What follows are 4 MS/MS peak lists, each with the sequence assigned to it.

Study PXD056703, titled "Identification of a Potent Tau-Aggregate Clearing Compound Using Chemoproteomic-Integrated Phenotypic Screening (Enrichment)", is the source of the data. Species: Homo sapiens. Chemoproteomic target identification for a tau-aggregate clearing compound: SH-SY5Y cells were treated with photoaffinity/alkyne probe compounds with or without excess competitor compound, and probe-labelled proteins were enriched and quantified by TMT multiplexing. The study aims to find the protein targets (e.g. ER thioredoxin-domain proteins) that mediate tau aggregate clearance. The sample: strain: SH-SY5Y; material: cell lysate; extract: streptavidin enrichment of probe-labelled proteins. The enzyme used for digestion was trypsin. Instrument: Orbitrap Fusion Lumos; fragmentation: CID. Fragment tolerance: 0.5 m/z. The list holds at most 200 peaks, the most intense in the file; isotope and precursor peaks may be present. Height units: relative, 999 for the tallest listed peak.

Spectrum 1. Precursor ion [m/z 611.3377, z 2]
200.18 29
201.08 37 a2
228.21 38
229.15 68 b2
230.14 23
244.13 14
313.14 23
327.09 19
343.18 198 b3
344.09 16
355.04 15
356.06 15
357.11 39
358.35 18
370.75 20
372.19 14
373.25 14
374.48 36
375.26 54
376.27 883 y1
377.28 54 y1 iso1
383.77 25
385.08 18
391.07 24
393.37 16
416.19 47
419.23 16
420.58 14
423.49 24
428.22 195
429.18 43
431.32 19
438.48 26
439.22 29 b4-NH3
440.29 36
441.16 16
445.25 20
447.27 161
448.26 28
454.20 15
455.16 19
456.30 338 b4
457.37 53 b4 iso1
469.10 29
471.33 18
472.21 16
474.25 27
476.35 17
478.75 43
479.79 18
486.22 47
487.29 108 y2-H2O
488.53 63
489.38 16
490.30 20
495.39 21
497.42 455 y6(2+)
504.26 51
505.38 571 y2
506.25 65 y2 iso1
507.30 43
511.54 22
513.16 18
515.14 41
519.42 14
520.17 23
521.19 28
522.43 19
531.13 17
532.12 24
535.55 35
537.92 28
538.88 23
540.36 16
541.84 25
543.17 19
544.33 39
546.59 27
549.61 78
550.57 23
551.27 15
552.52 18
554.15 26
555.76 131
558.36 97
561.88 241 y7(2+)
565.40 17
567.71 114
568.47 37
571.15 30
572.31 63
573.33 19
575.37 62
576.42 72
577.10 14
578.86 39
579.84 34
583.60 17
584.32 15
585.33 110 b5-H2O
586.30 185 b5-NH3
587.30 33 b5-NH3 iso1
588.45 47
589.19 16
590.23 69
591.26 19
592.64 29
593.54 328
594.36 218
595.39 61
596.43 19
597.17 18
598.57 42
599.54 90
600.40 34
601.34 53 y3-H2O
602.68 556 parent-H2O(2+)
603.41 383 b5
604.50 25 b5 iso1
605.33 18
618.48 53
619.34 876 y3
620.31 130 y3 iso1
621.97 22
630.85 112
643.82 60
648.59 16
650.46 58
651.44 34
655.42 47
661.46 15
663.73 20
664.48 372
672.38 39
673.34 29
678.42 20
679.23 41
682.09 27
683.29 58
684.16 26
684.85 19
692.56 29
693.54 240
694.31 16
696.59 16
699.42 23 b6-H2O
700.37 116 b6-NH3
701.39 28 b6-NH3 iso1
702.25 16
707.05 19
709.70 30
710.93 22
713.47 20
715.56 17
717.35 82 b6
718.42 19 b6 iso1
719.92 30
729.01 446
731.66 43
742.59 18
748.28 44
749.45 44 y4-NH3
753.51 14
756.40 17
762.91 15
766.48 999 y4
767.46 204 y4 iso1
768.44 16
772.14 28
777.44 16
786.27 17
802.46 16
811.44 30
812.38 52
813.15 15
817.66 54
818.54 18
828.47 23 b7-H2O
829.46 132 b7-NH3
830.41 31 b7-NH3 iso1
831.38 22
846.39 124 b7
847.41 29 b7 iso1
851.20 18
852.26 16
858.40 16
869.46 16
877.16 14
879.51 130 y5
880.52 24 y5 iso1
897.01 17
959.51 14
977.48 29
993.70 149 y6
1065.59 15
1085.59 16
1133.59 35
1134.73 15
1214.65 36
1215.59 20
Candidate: VENLFNEK[TMT6plex] (high)
Elemental formula: C52[13C]4H89N12[15N]O17 | Calculated mass: 1220.6604 Da | Precursor mass error: +0.4 ppm | Protein match: General transcription factor II-I (GTF2I, P78347) | Neutral mass: 1220.661 Da | Order taken from the database: none

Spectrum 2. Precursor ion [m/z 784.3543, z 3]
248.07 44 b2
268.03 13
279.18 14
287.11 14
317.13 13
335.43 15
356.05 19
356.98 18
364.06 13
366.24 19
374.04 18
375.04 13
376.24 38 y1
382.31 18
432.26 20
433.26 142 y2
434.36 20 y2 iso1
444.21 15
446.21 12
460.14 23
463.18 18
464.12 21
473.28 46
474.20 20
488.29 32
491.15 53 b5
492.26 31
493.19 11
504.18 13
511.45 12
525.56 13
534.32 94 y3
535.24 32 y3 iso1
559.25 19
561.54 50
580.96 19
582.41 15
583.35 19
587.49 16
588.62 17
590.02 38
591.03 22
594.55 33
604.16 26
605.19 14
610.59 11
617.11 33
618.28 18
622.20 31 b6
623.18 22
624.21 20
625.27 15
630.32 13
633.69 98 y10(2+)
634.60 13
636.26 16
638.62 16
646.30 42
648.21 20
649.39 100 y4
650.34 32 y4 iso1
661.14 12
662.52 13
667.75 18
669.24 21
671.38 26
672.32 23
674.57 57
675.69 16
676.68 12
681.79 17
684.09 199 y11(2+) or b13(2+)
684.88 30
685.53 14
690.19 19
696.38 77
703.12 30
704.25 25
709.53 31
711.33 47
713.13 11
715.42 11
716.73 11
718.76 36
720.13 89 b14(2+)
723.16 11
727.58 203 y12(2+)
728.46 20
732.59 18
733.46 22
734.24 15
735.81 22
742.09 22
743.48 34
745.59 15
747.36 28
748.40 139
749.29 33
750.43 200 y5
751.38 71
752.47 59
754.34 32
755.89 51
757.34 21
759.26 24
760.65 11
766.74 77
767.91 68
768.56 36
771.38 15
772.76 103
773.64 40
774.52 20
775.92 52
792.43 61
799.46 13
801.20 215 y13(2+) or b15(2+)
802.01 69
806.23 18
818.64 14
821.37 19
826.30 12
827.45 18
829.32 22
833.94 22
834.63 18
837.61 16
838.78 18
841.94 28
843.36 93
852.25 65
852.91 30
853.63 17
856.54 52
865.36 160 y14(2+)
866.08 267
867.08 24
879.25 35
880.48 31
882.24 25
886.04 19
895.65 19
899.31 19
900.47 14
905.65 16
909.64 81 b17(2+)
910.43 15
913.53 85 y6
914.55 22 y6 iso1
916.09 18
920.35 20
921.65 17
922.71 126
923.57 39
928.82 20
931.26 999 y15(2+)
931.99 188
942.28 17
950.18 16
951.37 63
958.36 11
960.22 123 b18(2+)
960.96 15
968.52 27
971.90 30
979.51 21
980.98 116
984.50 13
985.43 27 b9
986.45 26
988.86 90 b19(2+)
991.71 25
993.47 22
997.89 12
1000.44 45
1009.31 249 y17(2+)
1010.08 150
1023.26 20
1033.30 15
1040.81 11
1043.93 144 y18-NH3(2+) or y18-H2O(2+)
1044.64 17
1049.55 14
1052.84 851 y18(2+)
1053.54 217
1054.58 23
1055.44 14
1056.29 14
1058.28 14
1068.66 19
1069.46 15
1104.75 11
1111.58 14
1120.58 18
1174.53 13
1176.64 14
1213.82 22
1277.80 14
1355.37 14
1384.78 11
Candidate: SC[Carbamidomethyl]SGVMEFSTSGHAYTDTGK[TMT6plex] (high)
Elemental formula: C95[13C]4H152N25[15N]O36S2 | Calculated mass: 2350.0409 Da | Precursor mass error: +0.1 ppm | Protein match: Isoform 2 of Non-selective voltage-gated ion channel VDAC3 (VDAC3, Q9Y277-2) | Neutral mass: 2350.041 Da | Order taken from the database: S1-C2, G4-V5, E7-F8, S11-A14

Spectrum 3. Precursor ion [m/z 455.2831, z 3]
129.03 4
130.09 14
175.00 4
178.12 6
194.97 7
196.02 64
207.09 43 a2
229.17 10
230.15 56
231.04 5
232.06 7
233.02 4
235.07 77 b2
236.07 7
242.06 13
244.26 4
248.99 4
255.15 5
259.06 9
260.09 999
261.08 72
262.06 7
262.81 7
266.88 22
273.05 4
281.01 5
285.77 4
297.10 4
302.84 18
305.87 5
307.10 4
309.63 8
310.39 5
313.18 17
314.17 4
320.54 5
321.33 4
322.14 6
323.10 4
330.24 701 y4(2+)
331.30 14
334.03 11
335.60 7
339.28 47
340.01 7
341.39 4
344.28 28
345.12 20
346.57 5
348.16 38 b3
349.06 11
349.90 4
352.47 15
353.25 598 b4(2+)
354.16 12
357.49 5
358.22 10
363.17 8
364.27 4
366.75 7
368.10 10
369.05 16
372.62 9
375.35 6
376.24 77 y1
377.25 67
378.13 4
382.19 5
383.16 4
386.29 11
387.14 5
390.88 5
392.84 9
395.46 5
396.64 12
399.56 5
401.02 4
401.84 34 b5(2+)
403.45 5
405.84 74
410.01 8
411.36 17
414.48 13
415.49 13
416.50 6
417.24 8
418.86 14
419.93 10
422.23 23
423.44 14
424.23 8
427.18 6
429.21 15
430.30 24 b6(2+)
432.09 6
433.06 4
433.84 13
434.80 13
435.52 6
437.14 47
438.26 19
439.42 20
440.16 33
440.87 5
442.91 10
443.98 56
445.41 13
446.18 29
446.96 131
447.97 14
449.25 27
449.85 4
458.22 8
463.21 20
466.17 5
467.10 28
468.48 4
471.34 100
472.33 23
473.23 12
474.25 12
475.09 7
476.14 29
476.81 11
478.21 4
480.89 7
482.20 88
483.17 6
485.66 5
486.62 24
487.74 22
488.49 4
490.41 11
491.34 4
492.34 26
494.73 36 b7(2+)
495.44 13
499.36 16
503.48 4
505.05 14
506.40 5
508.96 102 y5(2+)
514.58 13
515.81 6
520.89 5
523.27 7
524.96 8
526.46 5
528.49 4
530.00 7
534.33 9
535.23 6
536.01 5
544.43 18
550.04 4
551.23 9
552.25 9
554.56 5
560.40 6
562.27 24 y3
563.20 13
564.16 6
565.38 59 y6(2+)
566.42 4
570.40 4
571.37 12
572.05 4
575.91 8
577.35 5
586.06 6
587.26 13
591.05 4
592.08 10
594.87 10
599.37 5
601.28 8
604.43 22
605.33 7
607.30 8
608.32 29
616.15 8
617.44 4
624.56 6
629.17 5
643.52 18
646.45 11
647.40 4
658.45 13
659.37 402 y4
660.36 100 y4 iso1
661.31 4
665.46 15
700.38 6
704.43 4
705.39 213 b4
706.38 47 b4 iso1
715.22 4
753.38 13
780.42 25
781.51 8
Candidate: SFLK[TMT6plex]PGEK[TMT6plex] (high)
Elemental formula: C58[13C]8H108N12[15N]2O16 | Calculated mass: 1362.8277 Da | Precursor mass error: -0.2 ppm | Protein match: Paraspeckle component 1 (PSPC1, Q8WXF1) | Neutral mass: 1362.827 Da | Order taken from the database: S1-F2

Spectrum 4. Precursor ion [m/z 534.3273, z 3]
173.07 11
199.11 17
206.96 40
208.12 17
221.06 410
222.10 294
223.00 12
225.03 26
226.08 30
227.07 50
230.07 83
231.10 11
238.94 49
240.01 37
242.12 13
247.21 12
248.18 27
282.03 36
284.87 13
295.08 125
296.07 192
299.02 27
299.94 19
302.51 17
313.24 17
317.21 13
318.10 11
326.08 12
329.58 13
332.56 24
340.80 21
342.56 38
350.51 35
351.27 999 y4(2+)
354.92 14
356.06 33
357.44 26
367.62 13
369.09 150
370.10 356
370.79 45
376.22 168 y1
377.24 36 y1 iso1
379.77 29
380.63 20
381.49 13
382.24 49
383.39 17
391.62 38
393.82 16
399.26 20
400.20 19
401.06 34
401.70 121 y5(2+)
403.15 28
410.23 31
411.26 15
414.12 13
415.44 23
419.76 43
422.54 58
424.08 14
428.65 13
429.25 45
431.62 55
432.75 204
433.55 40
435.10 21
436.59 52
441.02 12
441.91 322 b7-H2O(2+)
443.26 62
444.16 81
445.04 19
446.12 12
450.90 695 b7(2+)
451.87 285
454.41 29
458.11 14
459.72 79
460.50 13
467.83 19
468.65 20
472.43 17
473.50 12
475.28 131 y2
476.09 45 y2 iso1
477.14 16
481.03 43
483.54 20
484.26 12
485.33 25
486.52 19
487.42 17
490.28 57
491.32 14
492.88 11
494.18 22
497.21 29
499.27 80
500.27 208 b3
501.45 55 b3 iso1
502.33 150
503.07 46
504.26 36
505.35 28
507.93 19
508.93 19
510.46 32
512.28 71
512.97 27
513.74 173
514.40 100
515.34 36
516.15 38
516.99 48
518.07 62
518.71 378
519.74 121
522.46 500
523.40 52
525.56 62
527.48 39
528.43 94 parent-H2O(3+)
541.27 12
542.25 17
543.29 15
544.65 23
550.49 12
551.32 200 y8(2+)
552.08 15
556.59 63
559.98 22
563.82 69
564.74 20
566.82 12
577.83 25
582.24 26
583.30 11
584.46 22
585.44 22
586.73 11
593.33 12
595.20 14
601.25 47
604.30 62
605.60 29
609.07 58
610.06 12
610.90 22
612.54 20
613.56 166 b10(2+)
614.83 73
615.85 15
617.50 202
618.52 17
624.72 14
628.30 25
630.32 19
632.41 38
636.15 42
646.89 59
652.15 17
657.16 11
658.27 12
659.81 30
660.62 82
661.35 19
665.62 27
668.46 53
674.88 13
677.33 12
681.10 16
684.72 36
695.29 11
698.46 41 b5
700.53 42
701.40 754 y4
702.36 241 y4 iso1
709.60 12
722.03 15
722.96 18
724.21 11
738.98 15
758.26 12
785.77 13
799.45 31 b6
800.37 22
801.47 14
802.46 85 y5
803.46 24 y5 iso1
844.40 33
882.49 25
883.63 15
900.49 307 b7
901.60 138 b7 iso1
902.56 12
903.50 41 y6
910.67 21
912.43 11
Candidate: AAK[TMT6plex]PTTTPEVK[TMT6plex] (high)
Elemental formula: C66[13C]8H127N15[15N]2O21 | Calculated mass: 1599.9602 Da | Precursor mass error: -0.1 ppm | Protein match: Microtubule-associated protein 1B (MAP1B, P46821) | Neutral mass: 1599.960 Da | Order taken from the database: A1-K3, P4-T5, P8-E9